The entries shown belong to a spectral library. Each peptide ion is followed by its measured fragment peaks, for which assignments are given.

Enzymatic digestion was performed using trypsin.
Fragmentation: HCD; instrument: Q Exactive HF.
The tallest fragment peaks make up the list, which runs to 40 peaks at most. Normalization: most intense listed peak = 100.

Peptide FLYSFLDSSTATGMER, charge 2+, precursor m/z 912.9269
101.071	5	?
120.081	88	imm F
129.102	16	?
130.086	8	?
131.081	8	?
136.075	100	imm Y
143.117	7	?
147.113	11	?
175.118	19	y1
207.112	9	int SF-CO
223.107	5	int YS-CO
233.092	6	int YS-H2O
233.164	86	a2
235.107	7	int SF
251.101	14	int YS
261.159	63	b2
283.139	12	?
363.205	5	?
364.164	10	?
379.200	5	?
380.159	19	int YSF-H2O
398.170	9	int YSF
424.222	10	b3
477.247	9	?
492.222	10	y4
493.241	12	b4-H2O
511.253	8	b4
526.268	6	?
593.271	17	y5
640.309	7	b5-H2O
664.307	12	y6
765.355	17	y7
852.382	23	y8
939.415	58	y9
1054.443	94	y10
1167.528	68	y11
1314.596	27	y12
1401.630	33	y13
1402.625	33	y13 isotope
1564.689	19	y14
Match confidence: near certain

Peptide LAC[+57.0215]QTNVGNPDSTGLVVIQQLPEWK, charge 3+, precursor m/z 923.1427
130.086	7	y1-NH3
133.042	5	imm C(cam)
136.075	5	?
147.112	11	y1
159.091	5	imm W
185.164	6	int LV-CO
213.086	9	int PD
213.158	5	int LV
227.101	13	int PE
240.096	4	?
242.148	8	int IQ
257.123	8	int QQ
289.095	6	int C[+57.0215]Q
300.117	6	int PDS
333.190	33	y2
345.157	6	b3
370.206	11	int IQQ
413.179	8	int PEW
444.223	4	y3-H2O
473.216	4	b4
559.285	100	y4
571.270	6	int PDSTGL
582.358	4	?
670.341	9	?
672.368	16	y5
688.304	6	b6
699.306	8	?
769.403	4	?
770.345	9	b7-NH3
783.402	5	y6-NH3
787.373	18	b7
800.426	12	y6
911.459	9	y7-NH3
928.484	15	y7
941.404	8	b9-NH3
958.437	18	b9
1041.568	24	y8
1140.635	26	y9
1239.703	13	y10
1415.616	5	b14
Match confidence: near certain

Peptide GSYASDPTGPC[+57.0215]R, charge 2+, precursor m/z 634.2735
129.102	5	?
136.076	93	imm Y
147.113	5	?
175.119	7	y1
187.107	3	?
207.113	7	int YA-CO
223.107	4	int SY-CO
224.374	3	?
224.385	5	?
235.108	5	int YA
251.102	3	int SY
286.177	5	?
290.113	27	b3-H2O
308.124	8	b3
334.180	3	?
344.165	8	y6++
349.190	5	?
351.166	4	a4
357.214	6	?
358.208	4	?
377.146	3	?
379.160	5	b4
400.987	3	?
430.230	3	?
432.202	4	y3
437.168	3	int YASD
448.259	3	?
471.708	3	y9-H2O++
472.197	3	y4-NH3
489.224	7	y4
492.280	6	?
570.363	4	?
590.271	4	y5
616.323	4	?
669.312	3	y6-H2O
670.305	5	?
687.324	100	y6
802.351	14	y7
889.381	28	y8
960.420	16	y9
Match confidence: near certain

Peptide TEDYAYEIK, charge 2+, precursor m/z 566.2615
129.102	33	y1-H2O
136.075	56	imm Y
140.070	38	?
143.117	24	?
147.112	42	y1
159.076	36	?
171.112	16	?
185.092	20	?
186.123	18	?
187.143	33	?
203.102	100	a2
204.134	60	?
215.138	31	?
224.878	29	?
227.138	35	?
231.096	30	b2
235.143	29	?
243.132	21	?
260.196	20	y2
310.175	29	?
317.217	21	?
328.185	16	?
350.132	17	int DYA
367.196	28	?
371.226	16	y3-H2O
374.238	30	?
445.276	16	?
456.242	21	?
502.296	31	?
511.322	17	?
589.327	43	?
623.335	34	y5
676.356	54	?
747.396	25	?
786.400	24	y6
804.418	95	?
847.395	41	?
901.426	31	y7
905.462	59	?
960.480	18	?
Match confidence: near certain

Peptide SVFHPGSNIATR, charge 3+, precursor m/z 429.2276
110.072	14	imm H
126.055	7	?
129.103	30	?
130.087	24	?
136.076	100	?
147.113	36	?
159.092	67	?
159.113	42	a2
166.061	6	?
171.077	9	?
173.129	7	?
175.119	8	y1
187.087	7	?
187.108	5	b2
199.181	4	?
208.954	69	?
257.140	9	?
268.108	10	?
276.167	4	y2
285.135	29	?
292.166	6	?
310.176	51	?
318.923	16	?
322.156	13	?
341.018	4	?
347.204	17	y3
350.150	9	?
359.028	7	?
408.223	4	y8++
471.236	4	b4
496.256	27	?
520.220	5	?
544.284	4	?
548.217	6	?
630.376	5	?
642.324	7	?
659.320	4	?
798.412	8	y8-NH3
815.439	40	y8
826.385	5	b8
Match confidence: near certain